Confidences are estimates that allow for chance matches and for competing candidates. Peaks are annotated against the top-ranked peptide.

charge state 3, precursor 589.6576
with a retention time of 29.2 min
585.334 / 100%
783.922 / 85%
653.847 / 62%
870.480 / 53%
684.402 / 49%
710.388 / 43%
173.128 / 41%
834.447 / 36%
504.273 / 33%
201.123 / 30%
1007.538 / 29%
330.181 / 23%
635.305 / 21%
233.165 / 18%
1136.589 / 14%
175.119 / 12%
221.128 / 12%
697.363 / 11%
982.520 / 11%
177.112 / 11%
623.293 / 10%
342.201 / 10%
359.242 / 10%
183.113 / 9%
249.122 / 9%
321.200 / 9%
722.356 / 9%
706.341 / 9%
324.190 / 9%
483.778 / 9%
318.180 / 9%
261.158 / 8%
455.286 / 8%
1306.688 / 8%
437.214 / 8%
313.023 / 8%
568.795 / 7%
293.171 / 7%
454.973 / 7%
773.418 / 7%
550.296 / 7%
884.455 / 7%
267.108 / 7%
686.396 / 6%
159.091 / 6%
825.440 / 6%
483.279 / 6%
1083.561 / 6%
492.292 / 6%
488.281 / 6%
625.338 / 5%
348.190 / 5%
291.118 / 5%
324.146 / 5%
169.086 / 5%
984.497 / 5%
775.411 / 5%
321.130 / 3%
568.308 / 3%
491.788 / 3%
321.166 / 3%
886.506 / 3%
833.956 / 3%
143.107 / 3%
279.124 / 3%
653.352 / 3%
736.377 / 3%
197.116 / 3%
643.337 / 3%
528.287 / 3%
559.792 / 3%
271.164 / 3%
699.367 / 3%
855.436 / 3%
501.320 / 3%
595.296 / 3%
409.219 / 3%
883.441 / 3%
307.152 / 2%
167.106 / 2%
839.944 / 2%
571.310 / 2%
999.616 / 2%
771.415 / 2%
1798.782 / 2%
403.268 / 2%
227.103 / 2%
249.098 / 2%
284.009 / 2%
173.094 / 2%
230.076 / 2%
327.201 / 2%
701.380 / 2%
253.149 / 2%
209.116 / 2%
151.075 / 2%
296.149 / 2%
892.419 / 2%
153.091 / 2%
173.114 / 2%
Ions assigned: y1 +R 175.119, y3 +LA 359.242, y4 +E 488.281, y5 +P 585.334, y5++ 293.171, y6 +V 684.402, y7 +W 870.480, y8 +H 1007.538, y8++ 504.273, y9 +Q(+0.98) 1136.589, y9++ 568.795, y10++ +L 625.338, y11 +G 1306.688, y11++ 653.847, y12++ +L 710.388, y13++ +F 783.922, y14++ +T 834.447, b2 +VT 201.123, b3 +F 348.190, b9 1083.561, y5-NH3 568.308, y9-H2O++ 559.792, y12-H2O++ 701.380, y13-NH3++ 775.411, y14-H2O++ 825.440, b2-H2O 183.113, b3-H2O 330.181, a2 173.128, internal TF-CO 221.128, internal PE 227.103, internal FL-CO 233.165, internal TF 249.122, internal FL 261.158, internal Q(+0.98)H 267.108, internal HW-CO 296.149, internal FLG 318.180, internal HW 324.146, internal GLQ(+0.98)H 437.214, W immonium 159.091
Best hit: VTFLGLQ(+0.98)HWVPELAR
Conf.: near certain
Chemical formula: C84H127N21O21; Bonds covered: 13 of 14; From protein: Lactadherin (MFGE8, Q08431); Residues: 93-107; Neutral mass: 1765.951 Da; Residues the ladder does not order: L13-A14

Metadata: organism=Homo sapiens. Experimental condition: strain: HEK293T; material: virus-like particles; genotype: GAG-FADD bait. The sample was digested using trypsin. Precursors were fragmented using HCD.